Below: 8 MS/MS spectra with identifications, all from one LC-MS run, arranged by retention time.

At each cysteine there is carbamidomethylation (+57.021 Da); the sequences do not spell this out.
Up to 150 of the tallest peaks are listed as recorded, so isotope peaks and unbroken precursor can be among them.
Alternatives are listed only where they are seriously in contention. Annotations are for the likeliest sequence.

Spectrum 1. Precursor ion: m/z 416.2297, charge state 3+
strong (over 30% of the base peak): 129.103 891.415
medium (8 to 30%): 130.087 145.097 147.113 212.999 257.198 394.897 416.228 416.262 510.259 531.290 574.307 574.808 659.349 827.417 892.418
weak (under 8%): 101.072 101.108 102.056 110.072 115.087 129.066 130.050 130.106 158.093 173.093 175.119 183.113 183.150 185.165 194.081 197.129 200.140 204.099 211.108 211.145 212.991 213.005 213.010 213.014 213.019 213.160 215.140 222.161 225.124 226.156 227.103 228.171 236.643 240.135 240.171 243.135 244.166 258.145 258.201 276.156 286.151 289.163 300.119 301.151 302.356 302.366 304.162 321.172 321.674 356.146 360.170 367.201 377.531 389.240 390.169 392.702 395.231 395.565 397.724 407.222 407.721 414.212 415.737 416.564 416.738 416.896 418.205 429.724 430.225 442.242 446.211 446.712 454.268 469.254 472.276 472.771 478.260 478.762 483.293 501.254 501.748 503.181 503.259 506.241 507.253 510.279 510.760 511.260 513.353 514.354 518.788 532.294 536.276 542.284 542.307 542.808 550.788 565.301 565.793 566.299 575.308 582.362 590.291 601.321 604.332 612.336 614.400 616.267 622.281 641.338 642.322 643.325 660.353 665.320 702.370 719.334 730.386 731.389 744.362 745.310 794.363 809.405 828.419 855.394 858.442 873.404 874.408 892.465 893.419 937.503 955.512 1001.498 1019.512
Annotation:
m/z 147.113: y1
m/z 276.156: y2
m/z 389.240: y3
m/z 536.276: y4
m/z 665.320: y5
m/z 794.363: y6
m/z 891.415: y7
m/z 446.211: y7^2
m/z 1019.512: y8
m/z 510.259: y8^2
m/z 574.307: y9^2
m/z 228.171: b2
m/z 582.362: b5
m/z 858.442: b7
m/z 429.724: b7^2
m/z 550.788: b9^2
m/z 129.103: y1-H2O
m/z 130.087: y1-NH3
m/z 258.145: y2-H2O
m/z 472.276: y4-CH4SO
m/z 601.321: y5-CH4SO
m/z 827.417: y7-CH4SO
m/z 873.404: y7-H2O
m/z 414.212: y7-CH4SO^2
m/z 955.512: y8-CH4SO
m/z 1001.498: y8-H2O
m/z 478.260: y8-CH4SO^2
m/z 501.254: y8-H2O^2
m/z 501.748: y8-NH3^2
m/z 542.307: y9-CH4SO^2
m/z 565.301: y9-H2O^2
m/z 565.793: y9-NH3^2
m/z 211.145: b2-NH3
m/z 394.897: precursor-CH4SO^3
m/z 416.228: precursor^3
m/z 356.146: PEE internal
m/z 390.169: EM(ox)L internal
m/z 483.293: KKPE internal
m/z 503.181: PEEM(ox) internal
m/z 616.267: PEEM(ox)L internal
m/z 745.310: PEEM(ox)LE internal
m/z 101.108: K immonium
m/z 102.056: E immonium
m/z 130.106: y1-H2O 13C
m/z 395.231: precursor-CH4SO^3 13C
m/z 395.565: precursor-CH4SO^3 13C2
m/z 416.564: precursor^3 13C
m/z 416.896: precursor^3 13C2
m/z 430.225: b7^2 13C
m/z 446.712: y7^2 13C
m/z 478.762: y8-CH4SO^2 13C
m/z 510.760: y8^2 13C
m/z 511.260: y8^2 13C2
m/z 542.808: y9-CH4SO^2 13C
m/z 566.299: y9-NH3^2 13C
m/z 574.808: y9^2 13C
m/z 575.308: y9^2 13C2
m/z 828.419: y7-CH4SO 13C
m/z 874.408: y7-H2O 13C
m/z 892.418: y7 13C
m/z 893.419: y7 13C2
Suggested sequence: VKKPEEM(ox)LEK (0.99)

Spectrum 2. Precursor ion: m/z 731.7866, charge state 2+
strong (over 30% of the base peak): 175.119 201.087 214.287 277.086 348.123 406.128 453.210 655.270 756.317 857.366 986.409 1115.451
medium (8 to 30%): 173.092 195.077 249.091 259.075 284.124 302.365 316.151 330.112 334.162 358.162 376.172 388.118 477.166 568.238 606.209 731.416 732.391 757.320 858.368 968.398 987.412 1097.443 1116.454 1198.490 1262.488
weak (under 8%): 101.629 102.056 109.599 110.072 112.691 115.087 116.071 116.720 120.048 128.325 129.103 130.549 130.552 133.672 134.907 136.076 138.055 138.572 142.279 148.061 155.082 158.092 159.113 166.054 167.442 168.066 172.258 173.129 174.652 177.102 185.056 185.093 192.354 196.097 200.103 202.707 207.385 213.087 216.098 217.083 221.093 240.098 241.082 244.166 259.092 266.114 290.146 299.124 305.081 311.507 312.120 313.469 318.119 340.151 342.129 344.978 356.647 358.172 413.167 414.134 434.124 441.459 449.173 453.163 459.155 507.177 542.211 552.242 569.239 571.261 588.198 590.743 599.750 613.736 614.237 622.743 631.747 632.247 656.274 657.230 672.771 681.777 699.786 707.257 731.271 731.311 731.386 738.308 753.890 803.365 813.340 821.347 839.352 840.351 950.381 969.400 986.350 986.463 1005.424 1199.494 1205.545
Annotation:
m/z 175.119: y1
m/z 290.146: y2
m/z 453.210: y3
m/z 568.238: y4
m/z 655.270: y5
m/z 756.317: y6
m/z 857.366: y7
m/z 986.409: y8
m/z 1115.451: y9
m/z 1262.488: y10
m/z 631.747: y10^2
m/z 201.087: b2
m/z 348.123: b3
m/z 477.166: b4
m/z 606.209: b5
m/z 707.257: b6
m/z 158.092: y1-NH3
m/z 738.308: y6-H2O
m/z 839.352: y7-H2O
m/z 968.398: y8-H2O
m/z 1097.443: y9-H2O
m/z 1198.490: y10-CH4SO
m/z 599.750: y10-CH4SO^2
m/z 622.743: y10-H2O^2
m/z 284.124: b3-CH4SO
m/z 330.112: b3-H2O
m/z 413.167: b4-CH4SO
m/z 459.155: b4-H2O
m/z 542.211: b5-CH4SO
m/z 588.198: b5-H2O
m/z 173.092: a2
m/z 449.173: a4
m/z 699.786: precursor-CH4SO^2
m/z 241.082: EE-H2O internal
m/z 249.091: Q(deam)M(ox)-CO internal
m/z 259.092: EE internal
m/z 277.086: Q(deam)M(ox) internal
m/z 388.118: Q(deam)M(ox)E-H2O internal
m/z 406.128: Q(deam)M(ox)E internal
m/z 507.177: M(ox)EET internal
m/z 102.056: E immonium
m/z 136.076: Y immonium
m/z 569.239: y4 13C
m/z 632.247: y10^2 13C
m/z 656.274: y5 13C
m/z 757.320: y6 13C
m/z 840.351: y7-H2O 13C
m/z 858.368: y7 13C
m/z 969.400: y8-H2O 13C
m/z 987.412: y8 13C
m/z 1116.454: y9 13C
m/z 1199.494: y10-CH4SO 13C
Suggested sequence: AQ(deam)M(ox)EETTSDYDR (0.99)

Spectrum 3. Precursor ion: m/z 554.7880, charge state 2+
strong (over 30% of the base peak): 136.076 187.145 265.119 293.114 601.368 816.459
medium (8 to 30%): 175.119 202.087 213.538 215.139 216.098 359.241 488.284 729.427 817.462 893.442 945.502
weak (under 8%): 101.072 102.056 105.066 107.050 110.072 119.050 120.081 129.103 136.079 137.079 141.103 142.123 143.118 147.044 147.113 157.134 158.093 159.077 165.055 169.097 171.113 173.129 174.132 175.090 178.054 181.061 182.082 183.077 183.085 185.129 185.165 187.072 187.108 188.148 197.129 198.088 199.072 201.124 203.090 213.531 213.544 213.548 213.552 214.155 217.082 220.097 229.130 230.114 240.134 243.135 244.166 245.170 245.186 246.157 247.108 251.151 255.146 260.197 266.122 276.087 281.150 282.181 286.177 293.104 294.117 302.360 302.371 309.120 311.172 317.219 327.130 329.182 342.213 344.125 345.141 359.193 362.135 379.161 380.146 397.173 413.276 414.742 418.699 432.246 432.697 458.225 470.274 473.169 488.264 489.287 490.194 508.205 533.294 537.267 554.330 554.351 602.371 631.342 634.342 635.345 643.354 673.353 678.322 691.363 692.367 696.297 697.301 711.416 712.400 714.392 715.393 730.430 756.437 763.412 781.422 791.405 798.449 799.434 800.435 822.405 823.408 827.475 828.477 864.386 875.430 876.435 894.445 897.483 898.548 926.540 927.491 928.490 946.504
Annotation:
m/z 175.119: y1
m/z 246.157: y2
m/z 359.241: y3
m/z 488.284: y4
m/z 601.368: y5
m/z 729.427: y6
m/z 816.459: y7
m/z 945.502: y8
m/z 293.114: b2
m/z 380.146: b3
m/z 508.205: b4
m/z 158.093: y1-NH3
m/z 229.130: y2-NH3
m/z 342.213: y3-NH3
m/z 470.274: y4-H2O
m/z 711.416: y6-H2O
m/z 712.400: y6-NH3
m/z 798.449: y7-H2O
m/z 799.434: y7-NH3
m/z 927.491: y8-H2O
m/z 362.135: b3-H2O
m/z 490.194: b4-H2O
m/z 265.119: a2
m/z 157.134: LA-CO internal
m/z 185.129: LA internal
m/z 198.088: SQ-H2O internal
m/z 199.072: ES-H2O internal
m/z 215.139: IE-CO internal
m/z 216.098: SQ internal
m/z 217.082: ES internal
m/z 243.135: IE internal
m/z 311.172: SQI-H2O internal
m/z 327.130: ESQ-H2O internal
m/z 329.182: SQI internal
m/z 345.141: ESQ internal
m/z 458.225: ESQI internal
m/z 101.072: Q immonium
m/z 102.056: E immonium
m/z 136.076: Y immonium
m/z 137.079: Y immonium 13C
m/z 266.122: a2 13C
m/z 294.117: b2 13C
m/z 489.287: y4 13C
m/z 602.371: y5 13C
m/z 730.430: y6 13C
m/z 800.435: y7-NH3 13C
m/z 817.462: y7 13C
m/z 928.490: y8-H2O 13C
m/z 946.504: y8 13C
Suggested sequence: YESQIELAR (0.99)

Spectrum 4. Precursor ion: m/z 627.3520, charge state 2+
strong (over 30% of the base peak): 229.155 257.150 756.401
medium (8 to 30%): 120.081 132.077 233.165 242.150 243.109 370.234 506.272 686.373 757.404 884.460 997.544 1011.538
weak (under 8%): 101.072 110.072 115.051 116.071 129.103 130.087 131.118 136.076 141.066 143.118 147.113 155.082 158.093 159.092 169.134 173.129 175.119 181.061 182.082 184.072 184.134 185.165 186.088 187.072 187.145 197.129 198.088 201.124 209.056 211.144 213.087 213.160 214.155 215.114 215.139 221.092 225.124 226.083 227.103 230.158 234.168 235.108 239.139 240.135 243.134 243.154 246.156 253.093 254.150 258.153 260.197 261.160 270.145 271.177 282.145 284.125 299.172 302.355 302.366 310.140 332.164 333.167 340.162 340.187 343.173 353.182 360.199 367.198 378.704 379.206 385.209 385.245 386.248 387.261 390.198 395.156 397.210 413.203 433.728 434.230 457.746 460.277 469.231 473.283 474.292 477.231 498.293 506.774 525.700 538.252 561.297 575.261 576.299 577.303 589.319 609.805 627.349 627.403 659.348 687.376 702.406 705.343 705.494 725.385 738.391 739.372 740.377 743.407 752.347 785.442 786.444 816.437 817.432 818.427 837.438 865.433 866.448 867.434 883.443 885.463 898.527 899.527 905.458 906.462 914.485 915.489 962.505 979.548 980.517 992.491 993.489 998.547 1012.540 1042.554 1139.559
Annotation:
m/z 175.119: y1
m/z 246.156: y2
m/z 360.199: y3
m/z 473.283: y4
m/z 659.348: y6
m/z 756.401: y7
m/z 378.704: y7^2
m/z 884.460: y8
m/z 997.544: y9
m/z 257.150: b2
m/z 370.234: b3
m/z 498.293: b4
m/z 158.093: y1-NH3
m/z 343.173: y3-NH3
m/z 738.391: y7-H2O
m/z 739.372: y7-NH3
m/z 866.448: y8-H2O
m/z 867.434: y8-NH3
m/z 433.728: y8-H2O^2
m/z 980.517: y9-NH3
m/z 239.139: b2-H2O
m/z 229.155: a2
m/z 627.349: precursor^2
m/z 155.082: PG internal
m/z 186.088: NA internal
m/z 187.072: GE internal
m/z 214.155: LQ-CO internal
m/z 215.139: EL-CO internal
m/z 225.124: EL-H2O internal
m/z 242.150: LQ internal
m/z 243.134: EL internal
m/z 284.125: PGE internal
m/z 299.172: LNA internal
m/z 367.198: E(me)LQ-H2O internal
m/z 385.209: E(me)LQ internal
m/z 397.210: PGEL internal
m/z 101.072: Q immonium
m/z 230.158: a2 13C
m/z 243.154: LQ internal 13C
m/z 258.153: b2 13C
m/z 379.206: y7^2 13C
m/z 434.230: y8-H2O^2 13C
m/z 740.377: y7-NH3 13C
m/z 757.404: y7 13C
m/z 885.463: y8 13C
m/z 998.547: y9 13C
Suggested sequence: IE(me)LQPGELNAR (0.90)

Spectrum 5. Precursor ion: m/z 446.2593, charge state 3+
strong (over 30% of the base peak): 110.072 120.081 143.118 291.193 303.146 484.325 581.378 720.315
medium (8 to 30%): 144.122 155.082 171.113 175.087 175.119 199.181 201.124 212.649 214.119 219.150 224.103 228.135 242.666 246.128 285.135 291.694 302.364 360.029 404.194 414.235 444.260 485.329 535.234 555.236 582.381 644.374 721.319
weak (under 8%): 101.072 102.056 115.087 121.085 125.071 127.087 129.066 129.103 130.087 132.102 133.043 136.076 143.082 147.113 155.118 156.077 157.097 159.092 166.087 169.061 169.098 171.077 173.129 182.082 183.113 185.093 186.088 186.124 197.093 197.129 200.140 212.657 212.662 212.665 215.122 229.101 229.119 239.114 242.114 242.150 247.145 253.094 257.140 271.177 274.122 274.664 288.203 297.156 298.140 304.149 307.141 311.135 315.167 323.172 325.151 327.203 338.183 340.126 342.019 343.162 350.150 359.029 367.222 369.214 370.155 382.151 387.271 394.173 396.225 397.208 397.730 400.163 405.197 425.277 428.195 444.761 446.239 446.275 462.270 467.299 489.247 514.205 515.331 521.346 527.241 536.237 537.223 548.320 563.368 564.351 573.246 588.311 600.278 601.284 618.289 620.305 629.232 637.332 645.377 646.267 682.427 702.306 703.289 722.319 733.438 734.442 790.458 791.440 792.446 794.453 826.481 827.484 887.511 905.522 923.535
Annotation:
m/z 175.119: y1
m/z 288.203: y2
m/z 387.271: y3
m/z 484.325: y4
m/z 242.666: y4^2
m/z 581.378: y5
m/z 291.193: y5^2
m/z 682.427: y6
m/z 826.481: y8
m/z 923.535: y9
m/z 462.270: y9^2
m/z 214.119: b2
m/z 327.203: b3
m/z 414.235: b4
m/z 271.177: y2-NH3
m/z 467.299: y4-NH3
m/z 564.351: y5-NH3
m/z 905.522: y9-H2O
m/z 197.093: b2-NH3
m/z 396.225: b4-H2O
m/z 397.208: b4-NH3
m/z 637.332: b7-H2O
m/z 186.124: a2
m/z 224.103: SPG-H2O internal
m/z 242.114: SPG internal
m/z 297.156: NLS-H2O internal
m/z 315.167: NLS internal
m/z 343.162: PGST internal
m/z 215.122: b2 13C
m/z 291.694: y5^2 13C
m/z 485.329: y4 13C
m/z 582.381: y5 13C
m/z 827.484: y8 13C
Suggested sequence: VNLSPGSTPPVIR (0.99)

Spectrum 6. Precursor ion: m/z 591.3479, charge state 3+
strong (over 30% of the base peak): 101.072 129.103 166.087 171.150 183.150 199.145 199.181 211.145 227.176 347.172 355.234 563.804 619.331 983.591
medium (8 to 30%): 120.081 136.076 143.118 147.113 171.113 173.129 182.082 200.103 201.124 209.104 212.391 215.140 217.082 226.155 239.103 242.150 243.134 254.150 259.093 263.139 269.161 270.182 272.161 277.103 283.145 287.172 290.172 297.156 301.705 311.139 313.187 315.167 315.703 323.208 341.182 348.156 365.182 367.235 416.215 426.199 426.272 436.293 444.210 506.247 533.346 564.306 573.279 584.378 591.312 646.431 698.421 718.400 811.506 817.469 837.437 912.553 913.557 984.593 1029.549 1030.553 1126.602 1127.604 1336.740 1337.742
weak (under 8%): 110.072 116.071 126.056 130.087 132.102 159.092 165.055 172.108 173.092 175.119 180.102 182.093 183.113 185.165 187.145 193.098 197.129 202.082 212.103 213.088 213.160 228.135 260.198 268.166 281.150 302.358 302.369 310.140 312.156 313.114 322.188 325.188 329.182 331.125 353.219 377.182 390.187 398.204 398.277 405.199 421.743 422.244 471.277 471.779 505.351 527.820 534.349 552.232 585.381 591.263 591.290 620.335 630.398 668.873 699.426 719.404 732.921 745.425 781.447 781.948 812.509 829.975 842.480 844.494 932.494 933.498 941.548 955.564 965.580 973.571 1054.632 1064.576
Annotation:
m/z 147.113: y1
m/z 290.172: y2
m/z 405.199: y3
m/z 506.247: y4
m/z 619.331: y5
m/z 718.400: y6
m/z 817.469: y7
m/z 932.494: y8
m/z 1029.549: y9
m/z 1126.602: y10
m/z 563.804: y10^2
m/z 1336.740: y12
m/z 668.873: y12^2
m/z 732.921: y13^2
m/z 781.447: y14^2
m/z 829.975: y15^2
m/z 211.145: b2
m/z 436.293: b4
m/z 533.346: b5
m/z 646.431: b6
m/z 955.564: b9
m/z 1054.632: b10
m/z 527.820: b10^2
m/z 129.103: y1-H2O
m/z 130.087: y1-NH3
m/z 272.161: y2-H2O
m/z 183.150: a2
m/z 505.351: a5
m/z 310.140: PPD internal
m/z 312.156: PDV internal
m/z 323.208: PPK internal
m/z 630.398: PPKPLP internal
m/z 534.349: b5 13C
m/z 564.306: y10^2 13C
m/z 620.335: y5 13C
m/z 719.404: y6 13C
m/z 781.948: y14^2 13C
m/z 933.498: y8 13C
m/z 1030.553: y9 13C
m/z 1127.604: y10 13C
m/z 1337.742: y12 13C
Suggested sequence: LPPKPLPPDVVITDE(me)K (0.90)

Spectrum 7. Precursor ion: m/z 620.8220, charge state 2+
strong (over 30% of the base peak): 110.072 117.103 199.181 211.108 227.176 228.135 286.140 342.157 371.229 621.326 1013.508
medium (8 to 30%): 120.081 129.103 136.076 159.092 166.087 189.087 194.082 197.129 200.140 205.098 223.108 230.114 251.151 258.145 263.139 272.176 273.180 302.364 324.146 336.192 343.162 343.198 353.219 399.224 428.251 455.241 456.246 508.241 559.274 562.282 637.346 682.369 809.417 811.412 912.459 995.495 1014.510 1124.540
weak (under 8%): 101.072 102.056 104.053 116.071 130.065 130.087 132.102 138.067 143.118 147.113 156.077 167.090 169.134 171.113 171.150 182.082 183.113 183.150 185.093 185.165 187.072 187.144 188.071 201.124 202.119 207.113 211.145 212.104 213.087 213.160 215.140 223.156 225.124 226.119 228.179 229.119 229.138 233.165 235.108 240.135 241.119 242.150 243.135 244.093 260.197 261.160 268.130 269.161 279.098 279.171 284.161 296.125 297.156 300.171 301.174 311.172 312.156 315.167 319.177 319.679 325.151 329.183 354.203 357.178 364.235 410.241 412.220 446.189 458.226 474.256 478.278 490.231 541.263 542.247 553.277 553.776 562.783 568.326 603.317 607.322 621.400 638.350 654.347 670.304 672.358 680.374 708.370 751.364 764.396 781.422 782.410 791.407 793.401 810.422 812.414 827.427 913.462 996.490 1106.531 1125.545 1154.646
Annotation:
m/z 205.098: y1
m/z 342.157: y2
m/z 455.241: y3
m/z 568.326: y4
m/z 682.369: y5
m/z 811.412: y6
m/z 912.459: y7
m/z 1013.508: y8
m/z 228.135: b2
m/z 329.183: b3
m/z 559.274: b5
m/z 324.146: y2-H2O
m/z 793.401: y6-H2O
m/z 995.495: y8-H2O
m/z 1124.540: y9-NH3
m/z 562.282: y9-H2O^2
m/z 211.108: b2-NH3
m/z 311.172: b3-H2O
m/z 312.156: b3-NH3
m/z 412.220: b4-H2O
m/z 541.263: b5-H2O
m/z 542.247: b5-NH3
m/z 200.140: a2
m/z 357.178: ENL internal
m/z 364.235: LLH internal
m/z 446.189: TTEN internal
m/z 458.226: TENL internal
m/z 478.278: NLLH internal
m/z 101.072: Q immonium
m/z 102.056: E immonium
m/z 110.072: H immonium
m/z 159.092: W immonium
m/z 229.138: b2 13C
m/z 325.151: y2-H2O 13C
m/z 343.162: y2 13C
m/z 456.246: y3 13C
m/z 562.783: y9-H2O^2 13C
m/z 812.414: y6 13C
m/z 913.462: y7 13C
m/z 996.490: y8-H2O 13C
m/z 1014.510: y8 13C
m/z 1125.545: y9-NH3 13C
Suggested sequence: VQTTENLLHW (0.99)

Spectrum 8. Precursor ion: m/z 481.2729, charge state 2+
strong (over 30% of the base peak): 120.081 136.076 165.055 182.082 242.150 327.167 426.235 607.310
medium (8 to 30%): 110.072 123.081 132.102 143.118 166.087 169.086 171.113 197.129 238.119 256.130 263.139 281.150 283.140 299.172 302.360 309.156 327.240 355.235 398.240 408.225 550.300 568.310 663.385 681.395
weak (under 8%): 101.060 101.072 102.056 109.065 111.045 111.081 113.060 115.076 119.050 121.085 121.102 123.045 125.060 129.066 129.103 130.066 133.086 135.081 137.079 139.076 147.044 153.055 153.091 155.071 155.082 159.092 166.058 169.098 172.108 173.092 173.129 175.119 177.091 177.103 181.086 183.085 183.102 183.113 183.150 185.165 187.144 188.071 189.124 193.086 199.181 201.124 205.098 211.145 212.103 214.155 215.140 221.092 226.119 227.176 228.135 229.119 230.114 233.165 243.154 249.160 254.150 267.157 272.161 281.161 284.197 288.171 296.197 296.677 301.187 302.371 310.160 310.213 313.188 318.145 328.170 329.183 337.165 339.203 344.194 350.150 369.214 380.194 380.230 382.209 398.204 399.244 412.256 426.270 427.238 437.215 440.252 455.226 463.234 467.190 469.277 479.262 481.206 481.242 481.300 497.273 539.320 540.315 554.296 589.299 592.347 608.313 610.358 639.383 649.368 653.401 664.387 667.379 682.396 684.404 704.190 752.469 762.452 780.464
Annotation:
m/z 182.082: y1
m/z 281.150: y2
m/z 607.310: y6
m/z 129.066: b2
m/z 242.150: b3
m/z 355.235: b4
m/z 610.358: b7
m/z 681.395: b8
m/z 780.464: b9
m/z 263.139: y2-H2O
m/z 589.299: y6-H2O
m/z 592.347: b7-H2O
m/z 663.385: b8-H2O
m/z 762.452: b9-H2O
m/z 101.072: a2
m/z 214.155: a3
m/z 327.240: a4
m/z 653.401: a8
m/z 752.469: a9
m/z 212.103: GTA-H2O internal
m/z 230.114: GTA internal
m/z 238.119: PGT-H2O internal
m/z 254.150: TAV-H2O internal
m/z 256.130: PGT internal
m/z 272.161: TAV internal
m/z 284.197: GLL internal
m/z 327.167: PGTA internal
m/z 329.183: GTAV internal
m/z 369.214: LPGT internal
m/z 426.235: PGTAV internal
m/z 136.076: Y immonium
m/z 137.079: Y immonium 13C
m/z 183.085: y1 13C
m/z 243.154: b3 13C
m/z 328.170: PGTA internal 13C
m/z 427.238: PGTAV internal 13C
m/z 608.313: y6 13C
m/z 664.387: b8-H2O 13C
m/z 682.396: b8 13C
Suggested sequence: AGLLPGTAVY (0.99)

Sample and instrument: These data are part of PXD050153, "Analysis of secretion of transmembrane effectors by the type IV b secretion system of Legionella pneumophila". Derived from Legionella pneumophila. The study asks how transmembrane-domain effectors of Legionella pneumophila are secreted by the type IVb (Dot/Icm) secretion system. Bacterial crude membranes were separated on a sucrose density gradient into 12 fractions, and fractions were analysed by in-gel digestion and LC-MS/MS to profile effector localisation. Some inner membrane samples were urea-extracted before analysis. The sample was digested using trypsin. The instrument was Q Exactive, and the fragmentation method was HCD.